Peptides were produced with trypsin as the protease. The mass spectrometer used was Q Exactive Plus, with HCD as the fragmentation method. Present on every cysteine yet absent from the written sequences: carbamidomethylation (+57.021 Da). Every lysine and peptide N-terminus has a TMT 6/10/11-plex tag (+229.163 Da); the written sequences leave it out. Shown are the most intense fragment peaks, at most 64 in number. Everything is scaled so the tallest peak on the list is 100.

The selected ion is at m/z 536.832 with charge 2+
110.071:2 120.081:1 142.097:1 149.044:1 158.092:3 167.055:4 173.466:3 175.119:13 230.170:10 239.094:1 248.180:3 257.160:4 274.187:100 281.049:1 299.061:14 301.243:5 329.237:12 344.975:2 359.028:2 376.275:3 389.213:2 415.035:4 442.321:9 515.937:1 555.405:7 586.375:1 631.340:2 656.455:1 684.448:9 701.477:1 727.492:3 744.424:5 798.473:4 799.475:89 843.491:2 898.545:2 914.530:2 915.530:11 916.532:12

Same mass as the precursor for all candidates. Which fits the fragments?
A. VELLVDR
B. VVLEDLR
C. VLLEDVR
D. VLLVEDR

VLLEDVR, choice C.

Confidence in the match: near certain
Peak assignments:
* 274.187 = y2
* 799.475 = b5
* 175.119 = y1
* 329.237 = b1
* 230.170 = tag ion
* 442.321 = b2
* 684.448 = b4
* 555.405 = b3
* 744.424 = y6
* 301.243 = a1
* 257.160 = y2-NH3
* 158.092 = y1-NH3
* 389.213 = y3
* 898.545 = b6
* 631.340 = y5
* 656.455 = a4